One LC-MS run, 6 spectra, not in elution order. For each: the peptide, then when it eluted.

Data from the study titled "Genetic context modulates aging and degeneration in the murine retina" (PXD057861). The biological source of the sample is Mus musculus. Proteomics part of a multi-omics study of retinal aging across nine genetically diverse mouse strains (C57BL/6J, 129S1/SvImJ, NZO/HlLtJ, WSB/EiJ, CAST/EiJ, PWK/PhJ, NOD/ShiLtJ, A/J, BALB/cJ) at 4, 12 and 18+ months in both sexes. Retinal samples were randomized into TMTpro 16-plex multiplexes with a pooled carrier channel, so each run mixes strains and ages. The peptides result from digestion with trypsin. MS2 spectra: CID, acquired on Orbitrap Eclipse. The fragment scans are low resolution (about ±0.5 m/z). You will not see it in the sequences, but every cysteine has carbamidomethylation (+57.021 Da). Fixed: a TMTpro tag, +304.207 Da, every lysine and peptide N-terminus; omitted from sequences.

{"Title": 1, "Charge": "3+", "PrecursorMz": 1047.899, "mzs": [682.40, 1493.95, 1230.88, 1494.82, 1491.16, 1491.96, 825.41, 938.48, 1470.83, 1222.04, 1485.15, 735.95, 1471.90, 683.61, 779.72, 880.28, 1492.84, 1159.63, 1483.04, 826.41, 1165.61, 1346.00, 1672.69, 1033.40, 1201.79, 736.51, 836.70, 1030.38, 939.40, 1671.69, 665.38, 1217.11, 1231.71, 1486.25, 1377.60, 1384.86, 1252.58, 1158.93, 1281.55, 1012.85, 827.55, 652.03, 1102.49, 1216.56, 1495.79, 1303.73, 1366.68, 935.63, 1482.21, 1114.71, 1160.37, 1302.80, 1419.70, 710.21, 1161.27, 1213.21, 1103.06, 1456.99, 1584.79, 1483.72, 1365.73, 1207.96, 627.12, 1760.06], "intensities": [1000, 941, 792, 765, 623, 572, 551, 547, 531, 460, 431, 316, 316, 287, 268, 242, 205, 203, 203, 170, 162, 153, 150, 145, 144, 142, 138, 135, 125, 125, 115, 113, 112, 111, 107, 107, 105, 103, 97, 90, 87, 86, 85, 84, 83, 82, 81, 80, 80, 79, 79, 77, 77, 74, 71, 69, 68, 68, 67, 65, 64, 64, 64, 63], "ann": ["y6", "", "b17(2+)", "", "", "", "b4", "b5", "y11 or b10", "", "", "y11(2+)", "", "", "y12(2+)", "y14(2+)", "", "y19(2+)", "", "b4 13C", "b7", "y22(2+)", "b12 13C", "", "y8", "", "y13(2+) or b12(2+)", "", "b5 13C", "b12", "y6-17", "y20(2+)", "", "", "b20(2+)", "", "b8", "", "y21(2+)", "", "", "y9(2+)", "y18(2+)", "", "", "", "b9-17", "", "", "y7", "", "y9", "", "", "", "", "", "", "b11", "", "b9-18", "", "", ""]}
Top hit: FEEDIINSMSNSPATSKPPVTLR (near certain, 99%)
Elution time: 105.0 minutes

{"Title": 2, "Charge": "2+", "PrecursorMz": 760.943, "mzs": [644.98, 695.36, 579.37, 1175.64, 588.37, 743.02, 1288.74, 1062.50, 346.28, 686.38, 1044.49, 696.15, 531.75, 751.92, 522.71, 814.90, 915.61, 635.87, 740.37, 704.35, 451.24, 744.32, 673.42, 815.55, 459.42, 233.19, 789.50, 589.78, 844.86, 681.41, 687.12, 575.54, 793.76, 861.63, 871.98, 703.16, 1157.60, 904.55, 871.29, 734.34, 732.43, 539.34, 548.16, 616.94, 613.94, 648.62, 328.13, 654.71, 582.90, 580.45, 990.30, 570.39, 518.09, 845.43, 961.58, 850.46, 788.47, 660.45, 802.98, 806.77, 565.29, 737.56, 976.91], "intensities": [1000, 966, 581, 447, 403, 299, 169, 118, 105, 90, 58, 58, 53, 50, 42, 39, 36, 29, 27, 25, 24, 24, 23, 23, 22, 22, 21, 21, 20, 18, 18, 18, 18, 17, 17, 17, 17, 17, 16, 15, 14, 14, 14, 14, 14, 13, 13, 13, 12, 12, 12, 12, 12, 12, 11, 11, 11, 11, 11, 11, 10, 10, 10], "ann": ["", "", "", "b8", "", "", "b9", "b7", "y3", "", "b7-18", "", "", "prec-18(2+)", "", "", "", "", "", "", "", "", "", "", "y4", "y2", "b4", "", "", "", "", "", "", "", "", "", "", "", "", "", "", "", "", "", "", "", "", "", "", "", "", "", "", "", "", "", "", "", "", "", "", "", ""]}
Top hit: LLEEDGTIITL (near certain, 99%)
Elution time: 134.5 minutes

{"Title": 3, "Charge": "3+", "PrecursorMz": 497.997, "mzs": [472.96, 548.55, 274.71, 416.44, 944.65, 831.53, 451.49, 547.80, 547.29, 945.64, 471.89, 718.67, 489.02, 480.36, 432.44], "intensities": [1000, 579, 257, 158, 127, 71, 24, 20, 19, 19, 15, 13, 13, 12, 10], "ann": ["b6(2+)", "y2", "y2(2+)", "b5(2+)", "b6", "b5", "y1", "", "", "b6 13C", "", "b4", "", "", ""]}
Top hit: VNISLLPK (near certain, 99%)
Elution time: 100.9 minutes

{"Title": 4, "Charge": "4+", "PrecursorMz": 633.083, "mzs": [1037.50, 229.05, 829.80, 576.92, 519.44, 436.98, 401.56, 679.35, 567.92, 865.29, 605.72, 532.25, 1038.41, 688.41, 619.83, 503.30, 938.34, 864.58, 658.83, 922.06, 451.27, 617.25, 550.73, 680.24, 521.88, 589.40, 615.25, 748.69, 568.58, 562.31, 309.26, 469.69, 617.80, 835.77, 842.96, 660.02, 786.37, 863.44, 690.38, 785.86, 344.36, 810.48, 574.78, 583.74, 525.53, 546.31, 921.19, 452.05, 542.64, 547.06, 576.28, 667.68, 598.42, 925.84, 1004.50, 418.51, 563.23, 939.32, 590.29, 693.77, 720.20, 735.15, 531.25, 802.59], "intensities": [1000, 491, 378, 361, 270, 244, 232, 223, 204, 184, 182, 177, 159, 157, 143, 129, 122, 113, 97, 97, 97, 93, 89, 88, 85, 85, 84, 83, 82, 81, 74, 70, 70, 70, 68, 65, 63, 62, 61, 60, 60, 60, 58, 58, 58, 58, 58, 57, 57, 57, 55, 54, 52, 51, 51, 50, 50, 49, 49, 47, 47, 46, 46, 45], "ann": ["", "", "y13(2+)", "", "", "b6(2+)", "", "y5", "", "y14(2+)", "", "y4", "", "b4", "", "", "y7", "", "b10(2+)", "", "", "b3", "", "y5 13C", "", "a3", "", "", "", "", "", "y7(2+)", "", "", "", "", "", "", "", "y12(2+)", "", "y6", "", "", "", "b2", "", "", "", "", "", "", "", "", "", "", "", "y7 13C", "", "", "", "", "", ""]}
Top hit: LQAALASTQQFQQMFDELR (near certain, 99%)
Elution time: 142.3 minutes

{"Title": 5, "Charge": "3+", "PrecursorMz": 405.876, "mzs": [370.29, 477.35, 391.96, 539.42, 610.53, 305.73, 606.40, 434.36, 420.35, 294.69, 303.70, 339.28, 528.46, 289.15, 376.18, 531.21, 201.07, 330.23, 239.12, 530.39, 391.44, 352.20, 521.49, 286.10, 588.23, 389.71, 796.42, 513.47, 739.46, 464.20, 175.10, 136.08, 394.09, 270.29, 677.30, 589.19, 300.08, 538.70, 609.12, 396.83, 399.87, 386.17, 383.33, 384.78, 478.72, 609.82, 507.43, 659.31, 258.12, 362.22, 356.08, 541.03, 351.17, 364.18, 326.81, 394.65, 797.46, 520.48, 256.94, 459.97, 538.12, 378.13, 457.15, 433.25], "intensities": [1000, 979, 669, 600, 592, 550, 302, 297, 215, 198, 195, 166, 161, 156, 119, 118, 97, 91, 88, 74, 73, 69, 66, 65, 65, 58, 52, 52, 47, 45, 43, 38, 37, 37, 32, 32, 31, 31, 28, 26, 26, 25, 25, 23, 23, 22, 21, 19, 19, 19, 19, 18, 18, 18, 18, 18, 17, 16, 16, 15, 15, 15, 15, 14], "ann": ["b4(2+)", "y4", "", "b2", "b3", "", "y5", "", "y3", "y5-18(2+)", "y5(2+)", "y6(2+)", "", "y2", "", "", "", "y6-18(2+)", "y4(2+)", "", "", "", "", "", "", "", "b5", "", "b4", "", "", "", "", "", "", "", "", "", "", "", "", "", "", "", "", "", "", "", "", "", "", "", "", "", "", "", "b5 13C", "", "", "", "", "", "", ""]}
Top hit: AYAEGMNR (near certain, 99%)
Elution time: 38.5 minutes

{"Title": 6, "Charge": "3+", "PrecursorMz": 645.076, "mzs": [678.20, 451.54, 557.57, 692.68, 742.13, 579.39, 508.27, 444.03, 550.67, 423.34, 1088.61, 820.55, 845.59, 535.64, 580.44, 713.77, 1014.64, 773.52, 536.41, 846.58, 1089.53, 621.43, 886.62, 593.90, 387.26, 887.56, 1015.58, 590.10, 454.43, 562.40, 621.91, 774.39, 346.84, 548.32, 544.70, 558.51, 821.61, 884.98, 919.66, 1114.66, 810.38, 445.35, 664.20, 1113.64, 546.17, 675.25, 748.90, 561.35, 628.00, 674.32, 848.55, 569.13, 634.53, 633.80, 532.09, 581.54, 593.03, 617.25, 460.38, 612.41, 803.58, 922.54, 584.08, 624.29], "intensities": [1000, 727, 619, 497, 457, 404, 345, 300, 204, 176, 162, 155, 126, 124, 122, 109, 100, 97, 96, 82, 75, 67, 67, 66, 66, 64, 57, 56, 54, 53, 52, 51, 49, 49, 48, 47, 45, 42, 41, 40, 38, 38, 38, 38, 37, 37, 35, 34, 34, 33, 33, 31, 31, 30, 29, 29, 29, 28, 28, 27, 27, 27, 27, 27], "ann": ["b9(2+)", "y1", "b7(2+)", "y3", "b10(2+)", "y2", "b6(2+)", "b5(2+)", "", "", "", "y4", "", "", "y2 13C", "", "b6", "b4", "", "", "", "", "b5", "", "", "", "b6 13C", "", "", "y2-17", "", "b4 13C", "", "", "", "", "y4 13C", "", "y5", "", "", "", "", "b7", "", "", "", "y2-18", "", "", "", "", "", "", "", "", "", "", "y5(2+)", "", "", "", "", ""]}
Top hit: QIQVLQVQLQK (near certain, 99%)
Elution time: 93.8 minutes